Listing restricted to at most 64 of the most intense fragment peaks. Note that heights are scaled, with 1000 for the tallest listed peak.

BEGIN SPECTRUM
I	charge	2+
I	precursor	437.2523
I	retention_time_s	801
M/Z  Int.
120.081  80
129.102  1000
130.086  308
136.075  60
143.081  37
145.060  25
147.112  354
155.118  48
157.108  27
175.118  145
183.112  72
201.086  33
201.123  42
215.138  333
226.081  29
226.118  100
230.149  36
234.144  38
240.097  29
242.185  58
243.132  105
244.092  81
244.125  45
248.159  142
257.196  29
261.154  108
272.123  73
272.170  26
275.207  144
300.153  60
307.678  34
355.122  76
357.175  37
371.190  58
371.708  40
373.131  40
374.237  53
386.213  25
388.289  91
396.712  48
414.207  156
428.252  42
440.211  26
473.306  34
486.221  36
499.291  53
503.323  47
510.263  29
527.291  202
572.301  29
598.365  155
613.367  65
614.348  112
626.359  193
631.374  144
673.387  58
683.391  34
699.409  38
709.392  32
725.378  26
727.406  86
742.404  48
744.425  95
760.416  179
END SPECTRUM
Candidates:
#1 LEQDLKK | tentative, 50%
#2 LEQDIKK | tentative, 50%
Mass alone cannot separate the I and L versions.
Neutral mass: 872.490 Da
Peak labels (top candidate): y1 147.112, y2 275.207, y3 388.289, y4 503.323, y5 631.374, y6 760.416, b2 243.132, b3 371.190, b4 486.221, b6 727.406, y1-H2O 129.102, y1-NH3 130.086, y2-H2O 257.196, y5-H2O 613.367, y5-NH3 614.348, y5-NH3^2 307.678, y6-H2O 742.404, y6-H2O^2 371.708, b6-H2O 709.392, a2 215.138, prec-H2O^2 428.252, int. EQD-H2O 355.122, int. QDL 357.175, int. EQD 373.131

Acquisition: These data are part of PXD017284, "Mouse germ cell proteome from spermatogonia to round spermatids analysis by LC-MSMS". The sample was taken from Mus musculus. The sample: material: male germ cells; fraction: fraction 1. The peptides come from proteins digested with trypsin. Acquisition details: instrument Q Exactive HF, fragmentation HCD.